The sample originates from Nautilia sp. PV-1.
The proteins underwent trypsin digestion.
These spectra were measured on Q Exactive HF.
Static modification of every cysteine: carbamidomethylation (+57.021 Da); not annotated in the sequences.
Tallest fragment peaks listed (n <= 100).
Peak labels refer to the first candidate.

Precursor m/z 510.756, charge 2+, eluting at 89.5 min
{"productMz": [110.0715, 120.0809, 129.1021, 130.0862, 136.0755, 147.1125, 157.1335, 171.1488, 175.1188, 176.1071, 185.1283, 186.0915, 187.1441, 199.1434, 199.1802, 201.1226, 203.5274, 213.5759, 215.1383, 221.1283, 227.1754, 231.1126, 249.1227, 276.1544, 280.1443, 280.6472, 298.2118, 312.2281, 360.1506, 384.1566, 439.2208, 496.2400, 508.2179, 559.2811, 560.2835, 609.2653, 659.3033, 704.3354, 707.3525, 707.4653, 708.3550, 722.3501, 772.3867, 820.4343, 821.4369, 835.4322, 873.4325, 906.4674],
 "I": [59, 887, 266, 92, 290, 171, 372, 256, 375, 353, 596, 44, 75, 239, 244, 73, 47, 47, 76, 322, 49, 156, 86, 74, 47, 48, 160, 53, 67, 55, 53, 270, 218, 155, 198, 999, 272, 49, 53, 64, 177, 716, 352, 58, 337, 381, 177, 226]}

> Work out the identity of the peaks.
147.1125 = y(1), 276.1544 = y(2), 439.2208 = y(3), 496.2400 = y(4), 659.3033 = y(5), 772.3867 = y(6), 873.4325 = y(7), 249.1227 = b(2), 129.1021 = y(1)-H2O, 130.0862 = y(1)-NH3, 231.1126 = b(2)-H2O, 221.1283 = a(2), 384.1566 = internal-YGY, 120.0809 = F immonium, 136.0755 = Y immonium

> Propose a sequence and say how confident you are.
FTLYGYEK
How sure: 99%
Also possible: n/a

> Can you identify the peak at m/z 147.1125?
What appears at m/z 147.1125 is y(1), namely the last residue (K), charge 1+.

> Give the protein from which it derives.
Uncharacterized protein (NAMH_1265, B9L5M0, Nautilia profundicola), residues 196 to 203.